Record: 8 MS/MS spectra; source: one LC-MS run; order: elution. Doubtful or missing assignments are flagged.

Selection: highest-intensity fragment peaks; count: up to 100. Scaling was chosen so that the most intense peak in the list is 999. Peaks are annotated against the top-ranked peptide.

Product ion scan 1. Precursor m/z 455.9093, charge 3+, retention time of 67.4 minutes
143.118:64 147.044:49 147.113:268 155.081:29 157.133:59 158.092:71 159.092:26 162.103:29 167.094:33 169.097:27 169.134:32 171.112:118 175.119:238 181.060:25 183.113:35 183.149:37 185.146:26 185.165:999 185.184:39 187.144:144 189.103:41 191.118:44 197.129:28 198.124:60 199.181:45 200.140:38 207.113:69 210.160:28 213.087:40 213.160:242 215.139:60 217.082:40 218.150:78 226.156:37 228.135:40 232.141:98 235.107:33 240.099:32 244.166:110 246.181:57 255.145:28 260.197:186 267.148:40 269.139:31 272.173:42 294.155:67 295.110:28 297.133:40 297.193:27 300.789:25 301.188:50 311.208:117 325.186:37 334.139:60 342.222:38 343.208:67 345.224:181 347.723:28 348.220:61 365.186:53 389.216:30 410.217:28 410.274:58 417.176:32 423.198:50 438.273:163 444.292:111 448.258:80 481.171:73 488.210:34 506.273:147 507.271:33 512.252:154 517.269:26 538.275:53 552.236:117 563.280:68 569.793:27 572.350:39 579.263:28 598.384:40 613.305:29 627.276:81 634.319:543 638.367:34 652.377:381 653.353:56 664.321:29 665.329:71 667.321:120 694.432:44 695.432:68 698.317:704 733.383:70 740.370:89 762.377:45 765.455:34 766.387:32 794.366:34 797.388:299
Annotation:
175.119: y(1) +R
232.141: y(2) +G
345.224: y(3) +I
444.292: y(4) +V
572.350: y(5) +Q
294.155: b(2) +VH[+57.0215]
423.198: b(3) +E
552.236: b(4) +E
665.329: b(5) +I
794.366: b(6) +E
158.092: y(1)-NH3
Match: VH[+57.0215]EEIEQVIGR
Match confidence: 0.20
Runners-up: [+57.0215]-VHEEIEQVIGR (prob. 0.15)
The doubt is over which residue is modified.

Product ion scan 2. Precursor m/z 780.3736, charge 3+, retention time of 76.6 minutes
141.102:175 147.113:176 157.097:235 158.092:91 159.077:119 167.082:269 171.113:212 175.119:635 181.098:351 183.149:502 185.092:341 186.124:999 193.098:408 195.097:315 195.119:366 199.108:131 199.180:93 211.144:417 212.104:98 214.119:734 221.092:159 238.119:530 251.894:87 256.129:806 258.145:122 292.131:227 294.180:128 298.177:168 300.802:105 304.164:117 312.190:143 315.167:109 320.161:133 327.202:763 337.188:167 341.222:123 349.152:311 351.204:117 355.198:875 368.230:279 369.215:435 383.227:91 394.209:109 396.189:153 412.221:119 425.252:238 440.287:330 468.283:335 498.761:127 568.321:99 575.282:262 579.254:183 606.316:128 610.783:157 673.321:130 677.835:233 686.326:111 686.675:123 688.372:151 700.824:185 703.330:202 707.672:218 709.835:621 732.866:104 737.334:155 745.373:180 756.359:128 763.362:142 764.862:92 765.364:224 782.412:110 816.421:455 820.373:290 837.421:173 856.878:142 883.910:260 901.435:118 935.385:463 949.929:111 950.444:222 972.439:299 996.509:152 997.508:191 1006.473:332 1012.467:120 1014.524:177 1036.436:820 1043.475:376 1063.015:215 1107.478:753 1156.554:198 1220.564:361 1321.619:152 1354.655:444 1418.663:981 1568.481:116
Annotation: none made
Match: unidentified

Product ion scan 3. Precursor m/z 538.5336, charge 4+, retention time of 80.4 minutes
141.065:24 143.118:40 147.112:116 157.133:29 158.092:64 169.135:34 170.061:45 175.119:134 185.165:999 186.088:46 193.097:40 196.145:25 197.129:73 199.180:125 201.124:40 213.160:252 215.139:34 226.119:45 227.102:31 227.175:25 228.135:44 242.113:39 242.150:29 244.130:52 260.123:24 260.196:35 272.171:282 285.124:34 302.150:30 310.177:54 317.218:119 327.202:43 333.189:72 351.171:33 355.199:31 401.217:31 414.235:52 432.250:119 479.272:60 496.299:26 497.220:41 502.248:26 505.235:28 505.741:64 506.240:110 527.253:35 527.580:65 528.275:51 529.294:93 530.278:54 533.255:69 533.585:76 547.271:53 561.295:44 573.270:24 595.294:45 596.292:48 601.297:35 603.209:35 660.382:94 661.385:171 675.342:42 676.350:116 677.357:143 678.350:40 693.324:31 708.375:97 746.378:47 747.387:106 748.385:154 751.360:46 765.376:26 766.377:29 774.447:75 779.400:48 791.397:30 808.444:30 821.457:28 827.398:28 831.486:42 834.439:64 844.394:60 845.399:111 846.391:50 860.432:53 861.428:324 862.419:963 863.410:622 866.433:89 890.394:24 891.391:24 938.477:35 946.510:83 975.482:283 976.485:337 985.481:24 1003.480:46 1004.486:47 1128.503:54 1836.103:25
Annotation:
175.119: y(1) +R
333.189: y(3) +GT
432.250: y(4) +V
561.295: y(5) +E
708.375: y(6) +F
779.400: y(7) +A
866.433: y(8) +S
1003.480: y(9) +H
502.248: y(9)++
479.272: b(4)
158.092: y(1)-NH3
985.481: y(9)-H2O
226.119: b(2)-NH3
677.357: b(12)-H2O++
1004.486: y(9) isotope
Match: KNVHINDNVLHSAFEVGTR picked at isotope +1
Match confidence: 0.80
Runners-up: n/a

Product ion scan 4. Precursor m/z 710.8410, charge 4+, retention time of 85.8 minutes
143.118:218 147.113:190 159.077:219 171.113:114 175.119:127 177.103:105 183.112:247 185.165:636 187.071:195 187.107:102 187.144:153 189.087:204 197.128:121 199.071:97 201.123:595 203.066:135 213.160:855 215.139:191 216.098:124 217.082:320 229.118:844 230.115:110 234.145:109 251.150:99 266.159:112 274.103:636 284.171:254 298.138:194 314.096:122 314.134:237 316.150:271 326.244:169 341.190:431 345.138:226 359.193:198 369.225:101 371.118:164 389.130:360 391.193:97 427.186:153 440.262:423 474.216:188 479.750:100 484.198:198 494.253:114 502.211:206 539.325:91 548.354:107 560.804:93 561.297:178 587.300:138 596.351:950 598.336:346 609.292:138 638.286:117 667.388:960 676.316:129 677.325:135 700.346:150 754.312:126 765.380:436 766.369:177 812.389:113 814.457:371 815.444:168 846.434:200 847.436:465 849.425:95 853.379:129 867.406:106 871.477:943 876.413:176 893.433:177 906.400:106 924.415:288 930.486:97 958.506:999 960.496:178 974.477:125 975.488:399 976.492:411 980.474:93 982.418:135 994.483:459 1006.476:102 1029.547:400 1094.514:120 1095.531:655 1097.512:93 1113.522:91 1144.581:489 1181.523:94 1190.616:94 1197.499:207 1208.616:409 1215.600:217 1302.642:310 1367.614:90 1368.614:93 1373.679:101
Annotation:
147.113: y(1) +K
284.171: y(2) +H
341.190: y(3) +G
440.262: y(4) +V
539.325: y(5) +V
596.351: y(6) +G
667.388: y(7) +A
814.457: y(8) +F
871.477: y(9) +G
958.506: y(10) +S
1029.547: y(11) +A
1144.581: y(12) +D
1215.600: y(13) +A
1302.642: y(14) +S
1373.679: y(15) +A
1113.522: y(23)++
229.118: b(2) +ID
316.150: b(3) +S
502.211: b(5) +EG
1368.614: b(13)
906.400: b(18)++
266.159: y(2)-H2O
298.138: b(3)-H2O
427.186: b(4)-H2O
484.198: b(5)-H2O
812.389: b(8)-H2O
201.123: a(2)
474.216: a(5)
143.118: internal GI-CO
159.077: internal TG
171.113: internal GI
187.071: internal EG
189.087: internal SE-CO
199.071: internal SE-H2O
203.066: internal DS
216.098: internal SQ
217.082: internal SE
230.115: internal ASA
274.103: internal SEG
345.138: internal ASAD
389.130: internal DSEG
Match: IDSEGISQN[+0.9840]HTGQVASADASGFAGVVGHK
Match confidence: 0.50
Runners-up: IDSEGISQNHTGQ[+0.9840]VASADASGFAGVVGHK (prob. 0.20); IDSEGISQ[+0.9840]NHTGQVASADASGFAGVVGHK (prob. 0.20)
The doubt is over which residue is modified.

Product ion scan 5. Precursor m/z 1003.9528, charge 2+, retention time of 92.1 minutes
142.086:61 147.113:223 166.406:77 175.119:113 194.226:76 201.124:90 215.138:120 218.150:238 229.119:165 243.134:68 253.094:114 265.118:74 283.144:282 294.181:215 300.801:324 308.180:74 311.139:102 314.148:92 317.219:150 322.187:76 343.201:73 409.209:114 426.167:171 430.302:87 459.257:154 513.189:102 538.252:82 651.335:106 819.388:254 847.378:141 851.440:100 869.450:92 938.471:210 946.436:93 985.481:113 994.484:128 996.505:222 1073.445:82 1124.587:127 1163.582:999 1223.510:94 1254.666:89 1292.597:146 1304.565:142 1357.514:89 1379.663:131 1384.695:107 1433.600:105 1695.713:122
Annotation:
147.113: y(1) +K
218.150: y(2) +A
317.219: y(3) +V
430.302: y(4) +L
851.440: y(8)
938.471: y(9) +S
1163.582: y(11) +PQ
1379.663: y(13) +SE
311.139: b(2) +FY
426.167: b(3) +D
201.124: y(2)-NH3
283.144: a(2)
Match: FYDSNSEPQSC[+57.0215]GGFLVAK picked at isotope +1
Match confidence: 0.98
Runners-up: n/a
Share of listed intensity explained: 39%

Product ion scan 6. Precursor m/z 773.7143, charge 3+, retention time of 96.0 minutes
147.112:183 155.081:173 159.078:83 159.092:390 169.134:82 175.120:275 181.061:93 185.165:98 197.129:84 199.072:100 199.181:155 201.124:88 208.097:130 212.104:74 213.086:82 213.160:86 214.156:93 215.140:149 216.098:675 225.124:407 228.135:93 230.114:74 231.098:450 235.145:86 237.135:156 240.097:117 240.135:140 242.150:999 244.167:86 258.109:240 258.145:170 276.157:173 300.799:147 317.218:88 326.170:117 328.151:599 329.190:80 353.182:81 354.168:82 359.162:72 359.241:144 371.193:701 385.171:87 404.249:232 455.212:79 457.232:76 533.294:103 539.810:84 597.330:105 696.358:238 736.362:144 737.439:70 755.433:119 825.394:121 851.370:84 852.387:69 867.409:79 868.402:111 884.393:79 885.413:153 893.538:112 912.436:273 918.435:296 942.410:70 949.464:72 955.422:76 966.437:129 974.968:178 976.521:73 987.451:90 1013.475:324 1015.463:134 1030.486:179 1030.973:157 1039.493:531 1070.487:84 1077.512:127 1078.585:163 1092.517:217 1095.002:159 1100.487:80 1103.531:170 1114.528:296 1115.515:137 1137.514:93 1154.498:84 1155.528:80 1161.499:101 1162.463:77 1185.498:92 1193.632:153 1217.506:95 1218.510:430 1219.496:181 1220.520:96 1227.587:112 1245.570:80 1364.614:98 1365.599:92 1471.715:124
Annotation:
147.112: y(1) +K
276.157: y(2) +E
404.249: y(3) +K
533.294: y(4) +E
696.358: y(5) +Y
825.394: y(6) +E
912.436: y(7) +S
1013.475: y(8) +T
1114.528: y(9) +T
1227.587: y(10) +I
1364.614: y(11) +D[+21.9819]
918.435: y(15)++
974.968: y(16)++ +I
1039.493: y(17)++ +E
1103.531: y(18)++ +Q
242.150: b(2) +IQ
371.193: b(3) +E
1092.517: b(9)
258.145: y(2)-H2O
1030.486: y(17)-H2O++
1030.973: y(17)-NH3++
1095.002: y(18)-NH3++
225.124: b(2)-NH3
353.182: b(3)-H2O
354.168: b(3)-NH3
214.156: a(2)
Match: IQEITEQLDITTSEYEKEK, carrying a sodium ion in place of a proton (+21.982 Da) at an undetermined site
Match confidence: 0.90
Runners-up: n/a

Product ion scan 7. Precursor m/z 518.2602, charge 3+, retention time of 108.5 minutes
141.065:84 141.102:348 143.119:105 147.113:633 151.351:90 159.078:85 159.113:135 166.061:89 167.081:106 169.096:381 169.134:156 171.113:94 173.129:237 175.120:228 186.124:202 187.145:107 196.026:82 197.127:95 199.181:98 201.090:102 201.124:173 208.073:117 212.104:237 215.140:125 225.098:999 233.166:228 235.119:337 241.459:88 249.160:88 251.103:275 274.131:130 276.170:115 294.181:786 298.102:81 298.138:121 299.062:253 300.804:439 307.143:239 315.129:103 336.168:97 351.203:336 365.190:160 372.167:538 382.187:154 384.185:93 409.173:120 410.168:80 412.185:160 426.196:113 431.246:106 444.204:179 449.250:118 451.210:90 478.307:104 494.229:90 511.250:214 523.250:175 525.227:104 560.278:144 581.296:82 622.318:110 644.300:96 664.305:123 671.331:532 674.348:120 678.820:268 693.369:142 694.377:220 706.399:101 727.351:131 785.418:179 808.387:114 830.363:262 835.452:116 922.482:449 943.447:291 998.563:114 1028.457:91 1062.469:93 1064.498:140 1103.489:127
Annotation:
147.113: y(1) +K
294.181: y(2) +F
351.203: y(3) +G
523.250: y(5) +GD
622.318: y(6) +V
830.363: y(8) +GE[+21.9819]
943.447: y(9) +L
678.820: y(13)++
727.351: y(14)++ +P
197.127: b(2) +VP
511.250: b(5) +AEN
276.170: y(2)-H2O
494.229: b(5)-NH3
169.134: a(2)
298.138: internal PAE
315.129: internal AEN
412.185: internal PAEN
Match: VPAENVLGEVGDGFK with a sodium ion in place of a proton (+21.982 Da) (unlocalised)
Match confidence: 0.90
Runners-up: n/a

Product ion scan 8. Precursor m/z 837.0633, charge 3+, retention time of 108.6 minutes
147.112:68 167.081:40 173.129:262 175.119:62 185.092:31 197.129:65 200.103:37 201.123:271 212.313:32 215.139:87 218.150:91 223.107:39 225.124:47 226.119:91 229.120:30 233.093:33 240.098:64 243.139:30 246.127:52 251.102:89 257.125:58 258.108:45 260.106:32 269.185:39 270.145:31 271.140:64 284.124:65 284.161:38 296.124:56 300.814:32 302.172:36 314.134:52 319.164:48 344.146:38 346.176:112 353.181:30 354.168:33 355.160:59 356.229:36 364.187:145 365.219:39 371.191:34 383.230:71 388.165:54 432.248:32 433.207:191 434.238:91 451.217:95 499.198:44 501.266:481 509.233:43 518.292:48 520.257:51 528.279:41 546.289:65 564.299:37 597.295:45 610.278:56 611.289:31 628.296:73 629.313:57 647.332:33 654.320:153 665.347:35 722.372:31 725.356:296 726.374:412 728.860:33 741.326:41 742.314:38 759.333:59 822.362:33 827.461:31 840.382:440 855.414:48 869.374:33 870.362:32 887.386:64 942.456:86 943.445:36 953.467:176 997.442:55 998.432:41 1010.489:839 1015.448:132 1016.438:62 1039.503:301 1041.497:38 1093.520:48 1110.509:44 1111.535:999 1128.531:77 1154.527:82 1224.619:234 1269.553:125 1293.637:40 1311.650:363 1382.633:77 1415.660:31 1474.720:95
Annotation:
175.119: y(1) +R
346.176: y(3) +GN
742.314: y(13)++
371.191: b(4)
628.296: b(7) +EGA
855.414: b(9) +NI
353.181: b(4)-H2O
610.278: b(7)-H2O
Match: VAAEEGANIGLQSIEDSNSNYGNR picked at isotope +1
Match confidence: 0.20
Runners-up: APEEDAGGEVLVGSFWEAGNYRR (prob. 0.15)
The evidence is split between these peptides.

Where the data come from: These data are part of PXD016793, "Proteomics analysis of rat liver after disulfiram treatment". Organism: Rattus norvegicus. The study asks how long-term dietary disulfiram changes the liver proteome in relation to its anti-obesity effects. Male Sprague-Dawley rats were fed standard diet alone or supplemented with a low or high dose of disulfiram for 12 weeks (8 per group). Livers were analysed by label-free proteomics. Sample conditions: strain: Sprague-Dawley; material: liver; treatment: none (standard diet alone); dose: 0 mg/kg body weight; medium: standard diet; time: 12 weeks. Proteins were cut into peptides with trypsin. These are HCD spectra acquired on Q Exactive.